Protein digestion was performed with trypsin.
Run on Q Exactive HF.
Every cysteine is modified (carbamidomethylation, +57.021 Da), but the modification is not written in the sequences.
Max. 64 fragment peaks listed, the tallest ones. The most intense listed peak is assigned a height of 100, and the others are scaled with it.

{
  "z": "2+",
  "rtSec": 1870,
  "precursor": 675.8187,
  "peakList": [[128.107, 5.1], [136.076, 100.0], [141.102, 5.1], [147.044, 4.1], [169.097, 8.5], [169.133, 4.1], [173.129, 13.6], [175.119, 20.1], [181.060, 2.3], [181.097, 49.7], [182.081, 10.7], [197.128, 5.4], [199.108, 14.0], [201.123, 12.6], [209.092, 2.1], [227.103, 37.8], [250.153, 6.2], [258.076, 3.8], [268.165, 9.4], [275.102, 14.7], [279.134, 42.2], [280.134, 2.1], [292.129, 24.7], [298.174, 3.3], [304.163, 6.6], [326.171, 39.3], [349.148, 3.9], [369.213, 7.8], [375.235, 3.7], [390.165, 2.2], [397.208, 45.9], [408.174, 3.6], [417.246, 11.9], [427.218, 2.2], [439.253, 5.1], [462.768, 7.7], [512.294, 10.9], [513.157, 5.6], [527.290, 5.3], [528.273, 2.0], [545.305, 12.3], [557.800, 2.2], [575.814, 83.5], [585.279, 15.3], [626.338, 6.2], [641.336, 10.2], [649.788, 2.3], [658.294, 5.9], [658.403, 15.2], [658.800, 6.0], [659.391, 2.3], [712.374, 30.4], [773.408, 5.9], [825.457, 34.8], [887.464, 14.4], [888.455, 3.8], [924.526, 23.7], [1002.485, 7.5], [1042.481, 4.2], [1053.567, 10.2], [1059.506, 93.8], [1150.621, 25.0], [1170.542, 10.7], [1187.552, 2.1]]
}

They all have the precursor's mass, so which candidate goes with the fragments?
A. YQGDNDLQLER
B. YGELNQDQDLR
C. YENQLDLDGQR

The answer is A. b and y ions matched to peaks: 10 for A, 2 for B and 2 for C.

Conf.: 0.99
Identified fragments: 175.119: y1+ | 304.163: y2+ | 417.246: y3+ | 545.305: y4+ | 773.408: y6+ | 887.464: y7+ | 1002.485: y8+ | 1059.506: y9+ | 292.129: b2+ | 349.148: b3+ | 527.290: y4-H2O+ | 528.273: y4-NH3+ | 1042.481: y9-NH3+ | 1170.542: y10-NH3+ | 585.279: y10-H2O++ | 275.102: b2-NH3+ | 136.076: Imm-Y